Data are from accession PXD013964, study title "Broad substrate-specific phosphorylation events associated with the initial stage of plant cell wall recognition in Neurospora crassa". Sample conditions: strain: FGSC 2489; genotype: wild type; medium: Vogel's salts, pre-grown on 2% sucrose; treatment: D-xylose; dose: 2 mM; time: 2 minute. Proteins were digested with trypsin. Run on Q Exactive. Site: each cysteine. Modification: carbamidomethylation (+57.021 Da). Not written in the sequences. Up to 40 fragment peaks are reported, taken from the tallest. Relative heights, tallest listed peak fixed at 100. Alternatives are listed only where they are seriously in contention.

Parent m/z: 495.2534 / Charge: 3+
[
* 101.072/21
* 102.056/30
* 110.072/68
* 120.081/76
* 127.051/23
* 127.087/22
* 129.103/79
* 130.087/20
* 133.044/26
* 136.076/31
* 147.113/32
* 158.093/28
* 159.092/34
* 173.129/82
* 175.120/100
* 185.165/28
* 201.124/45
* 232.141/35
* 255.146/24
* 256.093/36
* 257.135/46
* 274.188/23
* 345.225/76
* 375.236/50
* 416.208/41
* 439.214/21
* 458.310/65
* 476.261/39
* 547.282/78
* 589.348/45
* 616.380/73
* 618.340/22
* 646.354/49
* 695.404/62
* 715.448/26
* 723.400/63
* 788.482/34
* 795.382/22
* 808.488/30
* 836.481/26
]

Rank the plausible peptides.
AMVHLGADACIIGR (99%)

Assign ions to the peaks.
110.072 is imm H; 133.044 is imm C(cam); 158.093 is y(1)-NH3; 175.120 is y(1); 232.141 is y(2); 345.225 is y(3); 439.214 is b(4); 458.310 is y(4); 618.340 is y(5); 795.382 is b(8)

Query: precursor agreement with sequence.
Compared with the calculated m/z (495.2551), the error amounts to -3.5 ppm.